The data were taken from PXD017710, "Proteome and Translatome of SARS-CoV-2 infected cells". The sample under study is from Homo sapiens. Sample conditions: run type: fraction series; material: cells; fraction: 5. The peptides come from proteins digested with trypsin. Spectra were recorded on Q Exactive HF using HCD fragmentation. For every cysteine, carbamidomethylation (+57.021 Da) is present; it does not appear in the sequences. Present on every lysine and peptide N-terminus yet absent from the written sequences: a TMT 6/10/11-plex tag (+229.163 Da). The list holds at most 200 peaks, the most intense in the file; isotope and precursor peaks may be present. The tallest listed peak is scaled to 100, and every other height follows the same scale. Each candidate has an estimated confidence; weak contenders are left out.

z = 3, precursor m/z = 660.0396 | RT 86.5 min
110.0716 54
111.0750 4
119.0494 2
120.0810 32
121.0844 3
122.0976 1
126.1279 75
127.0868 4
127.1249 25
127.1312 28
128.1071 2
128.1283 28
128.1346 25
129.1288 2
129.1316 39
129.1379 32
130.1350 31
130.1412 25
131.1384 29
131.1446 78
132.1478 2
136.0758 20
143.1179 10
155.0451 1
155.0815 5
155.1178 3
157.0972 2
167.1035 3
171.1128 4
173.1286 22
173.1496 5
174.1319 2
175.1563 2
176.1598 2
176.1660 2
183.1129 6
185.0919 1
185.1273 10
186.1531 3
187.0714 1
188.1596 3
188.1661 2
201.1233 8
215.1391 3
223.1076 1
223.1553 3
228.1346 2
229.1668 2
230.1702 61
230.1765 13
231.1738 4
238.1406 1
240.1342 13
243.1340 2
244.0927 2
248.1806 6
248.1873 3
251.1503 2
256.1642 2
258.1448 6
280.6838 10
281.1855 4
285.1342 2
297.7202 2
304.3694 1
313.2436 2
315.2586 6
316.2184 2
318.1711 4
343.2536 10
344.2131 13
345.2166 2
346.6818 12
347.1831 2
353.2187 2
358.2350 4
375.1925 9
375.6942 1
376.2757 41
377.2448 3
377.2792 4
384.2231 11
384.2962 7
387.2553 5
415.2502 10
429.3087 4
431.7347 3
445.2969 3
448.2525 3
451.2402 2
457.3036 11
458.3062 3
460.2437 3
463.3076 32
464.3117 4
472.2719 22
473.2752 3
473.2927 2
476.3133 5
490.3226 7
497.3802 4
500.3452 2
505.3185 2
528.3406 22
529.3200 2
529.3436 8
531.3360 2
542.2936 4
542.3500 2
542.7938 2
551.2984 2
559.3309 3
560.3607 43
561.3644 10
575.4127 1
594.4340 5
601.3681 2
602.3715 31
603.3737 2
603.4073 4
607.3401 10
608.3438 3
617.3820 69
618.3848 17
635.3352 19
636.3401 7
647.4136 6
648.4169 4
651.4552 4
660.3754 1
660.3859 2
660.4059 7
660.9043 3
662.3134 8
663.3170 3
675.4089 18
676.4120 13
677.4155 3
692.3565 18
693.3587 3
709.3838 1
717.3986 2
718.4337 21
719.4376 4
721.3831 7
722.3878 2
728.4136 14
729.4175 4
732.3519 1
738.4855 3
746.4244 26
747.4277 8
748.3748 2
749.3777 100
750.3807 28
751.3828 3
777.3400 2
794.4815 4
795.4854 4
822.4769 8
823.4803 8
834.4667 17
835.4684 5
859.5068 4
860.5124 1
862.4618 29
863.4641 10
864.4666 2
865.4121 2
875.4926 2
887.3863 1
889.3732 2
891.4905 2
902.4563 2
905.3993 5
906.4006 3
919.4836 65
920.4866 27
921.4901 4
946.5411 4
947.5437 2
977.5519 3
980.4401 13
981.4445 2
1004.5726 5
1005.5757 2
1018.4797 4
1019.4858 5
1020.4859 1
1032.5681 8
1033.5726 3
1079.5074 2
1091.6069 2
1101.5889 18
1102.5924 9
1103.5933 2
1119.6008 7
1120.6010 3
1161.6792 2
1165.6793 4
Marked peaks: reporter at 126.1279; int. GP-CO at 127.0868; reporter at 127.1249; reporter at 127.1312; reporter at 128.1283; reporter at 128.1346; reporter at 129.1288; reporter at 129.1316; reporter at 129.1379; reporter at 130.1350; reporter at 130.1412; reporter at 131.1384; reporter at 131.1446; reporter iso1 at 132.1478; Imm-Y at 136.0758; int. GL-CO at 143.1179; int. GP at 155.0815; int. PS-CO at 157.0972; int. GL at 171.1128; int. LS-CO at 173.1286; int. LS-CO iso1 at 174.1319; int. LS-H2O at 183.1129; int. PS at 185.0919; int. EG at 187.0714; int. LS at 201.1233; int. IE-CO at 215.1391; y2-H2O 2+ at 223.1553; int. GGL at 228.1346; whole tag at 230.1702; whole tag iso1 at 231.1738; int. GLS-H2O at 240.1342; int. IE at 243.1340; int. GLS at 258.1448; y3 2+ at 280.6838; y3 2+ iso1 at 281.1855; a1 at 316.2184; b1 at 344.2131; b1 iso1 at 345.2166; y1 at 376.2757; y1 iso1 at 377.2792; a2 at 387.2553; b2 at 415.2502; y2-H2O at 445.2969; y2 at 463.3076; y2 iso1 at 464.3117; b3 at 472.2719; b3 iso1 at 473.2752; y3-H2O at 542.3500; y3 at 560.3607; y3 iso1 at 561.3644; a4 at 607.3401; a4 iso1 at 608.3438; y4 at 617.3820; y4 iso1 at 618.3848; b4 at 635.3352; b4 iso1 at 636.3401; b5 at 692.3565; b5 iso1 at 693.3587; a6 at 721.3831; a6 iso1 at 722.3878; y5-H2O at 728.4136; y5-H2O iso1 at 729.4175; b6-NH3 at 732.3519; y5 at 746.4244; y5 iso1 at 747.4277; b6 at 749.3777; b6 iso1 at 750.3807; b6 iso2 at 751.3828; a7 at 834.4667; a7 iso1 at 835.4684; y6 at 859.5068; y6 iso1 at 860.5124; b7 at 862.4618; b7 iso1 at 863.4641; b7 iso2 at 864.4666; a8 at 891.4905; b8-NH3 at 902.4563; b8 at 919.4836; b8 iso1 at 920.4866; b8 iso2 at 921.4901; y7 at 946.5411; y7 iso1 at 947.5437; a9 at 1004.5726; a9 iso1 at 1005.5757; b9 at 1032.5681; b9 iso1 at 1033.5726; a10 at 1091.6069; b10-H2O at 1101.5889; b10-H2O iso1 at 1102.5924; b10-H2O iso2 at 1103.5933; b10 at 1119.6008; b10 iso1 at 1120.6010
Best match: NAGYGGLGLSIEGPSK
Match confidence: 99%
Mods: only the fixed ones | Bond coverage: 15 of 15 | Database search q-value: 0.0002 | Protein: Filamin-C (FLNC, Q14315) | Position in protein: 2068-2083